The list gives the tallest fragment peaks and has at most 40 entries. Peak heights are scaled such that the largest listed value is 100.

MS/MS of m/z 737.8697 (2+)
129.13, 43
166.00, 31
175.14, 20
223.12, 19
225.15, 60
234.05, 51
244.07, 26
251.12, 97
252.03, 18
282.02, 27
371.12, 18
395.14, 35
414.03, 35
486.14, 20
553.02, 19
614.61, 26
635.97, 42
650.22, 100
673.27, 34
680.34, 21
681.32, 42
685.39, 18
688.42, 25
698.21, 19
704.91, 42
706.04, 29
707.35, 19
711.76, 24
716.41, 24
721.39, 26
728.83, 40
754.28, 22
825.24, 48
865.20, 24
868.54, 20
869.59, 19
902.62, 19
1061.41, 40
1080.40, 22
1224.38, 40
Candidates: {"SHGLTEEAPPPPSR": 0.99}
Modified residues: none; Calculated mass: 1473.7212 Da; Explained intensity: 36%; Taxon: Drosophila melanogaster; Order not shown by the fragments: S1-H2, T5-E7, P10-S13
Peaks accounted for:
y1 +R 175.14
y5 553.02
y6 +P 650.22
y7 +A 721.39
y10 +TEE 1080.40
b2 +SH 225.15
b3 +G 282.02
b4 +L 395.14
b7 +TEE 754.28
b8 +A 825.24
y2-H2O 244.07
y13-H2O++ 685.39
precursor-H2O++ 728.83

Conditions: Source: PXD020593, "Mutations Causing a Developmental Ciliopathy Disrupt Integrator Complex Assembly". The study's record names Drosophila melanogaster and Homo sapiens. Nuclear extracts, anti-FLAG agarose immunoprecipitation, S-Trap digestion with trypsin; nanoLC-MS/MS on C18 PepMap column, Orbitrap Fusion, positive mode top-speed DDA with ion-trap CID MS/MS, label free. The sample: strain: S2. Digestion of the proteins employed trypsin. Recorded on Orbitrap Fusion. Fragment masses are of low resolution, good to about 0.5 m/z.